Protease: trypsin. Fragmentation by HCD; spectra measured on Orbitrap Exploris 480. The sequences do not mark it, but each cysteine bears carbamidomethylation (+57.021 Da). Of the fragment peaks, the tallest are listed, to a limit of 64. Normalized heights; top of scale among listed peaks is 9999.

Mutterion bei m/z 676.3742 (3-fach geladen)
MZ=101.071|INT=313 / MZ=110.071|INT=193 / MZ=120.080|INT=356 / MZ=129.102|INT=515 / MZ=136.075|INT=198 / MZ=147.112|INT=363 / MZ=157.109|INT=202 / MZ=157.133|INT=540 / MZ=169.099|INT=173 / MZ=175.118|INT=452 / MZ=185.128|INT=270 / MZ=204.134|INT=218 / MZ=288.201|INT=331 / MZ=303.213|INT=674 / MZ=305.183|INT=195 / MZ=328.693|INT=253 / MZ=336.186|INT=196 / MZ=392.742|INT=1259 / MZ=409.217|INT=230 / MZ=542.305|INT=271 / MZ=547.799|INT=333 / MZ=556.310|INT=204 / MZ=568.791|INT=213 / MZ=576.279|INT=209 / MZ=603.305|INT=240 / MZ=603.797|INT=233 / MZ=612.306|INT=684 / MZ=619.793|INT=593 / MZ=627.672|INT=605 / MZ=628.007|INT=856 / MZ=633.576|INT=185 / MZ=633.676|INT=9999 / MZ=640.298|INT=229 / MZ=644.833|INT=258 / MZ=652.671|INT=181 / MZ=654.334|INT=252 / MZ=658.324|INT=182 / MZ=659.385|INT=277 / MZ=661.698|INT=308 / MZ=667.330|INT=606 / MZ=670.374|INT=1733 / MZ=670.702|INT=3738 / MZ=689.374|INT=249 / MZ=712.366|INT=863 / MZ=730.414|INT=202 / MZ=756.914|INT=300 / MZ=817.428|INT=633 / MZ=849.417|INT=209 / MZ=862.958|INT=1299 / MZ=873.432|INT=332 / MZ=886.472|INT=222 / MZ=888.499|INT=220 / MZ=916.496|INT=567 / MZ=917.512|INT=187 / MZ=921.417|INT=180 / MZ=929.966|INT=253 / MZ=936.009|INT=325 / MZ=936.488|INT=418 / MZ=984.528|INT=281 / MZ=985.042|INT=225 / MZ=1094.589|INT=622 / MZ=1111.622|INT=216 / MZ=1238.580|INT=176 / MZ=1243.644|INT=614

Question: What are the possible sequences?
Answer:
1. RVGGATFQVPTEIRPDRK	0.99

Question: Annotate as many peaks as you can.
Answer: 147.11 y1, 303.21 y2, 392.74 y6++, 1111.62 y9, 556.31 y9++, 886.47 y16++, 936.01 y17++, 542.31 b6, 689.37 b7, 817.43 b8, 409.22 b8++, 916.50 b9, 1243.64 b12, 756.91 b14++, 862.96 b16++, 129.10 y1-H2O, 1094.59 y9-NH3, 547.80 y9-NH3++, 120.08 b2-NH3++, 336.19 b7-H2O++, 888.50 a9, 670.37 p-H2O+++, 670.70 p-NH3+++, 101.07 immonium Q

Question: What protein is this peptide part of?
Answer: Small ribosomal subunit protein uS7 (rpsG, Q8A473, Bacteroides thetaiotaomicron), residues 81 to 98; it is shared, with other genes numbering 3.

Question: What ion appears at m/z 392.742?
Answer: m/z 392.742 is assigned as y6++, that is, the last 6 residues (IRPDRK), charge 2+.

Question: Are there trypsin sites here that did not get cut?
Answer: 2 (after R1 and R17).

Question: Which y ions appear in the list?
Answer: y1, y2, y6, y9, y16 and y17.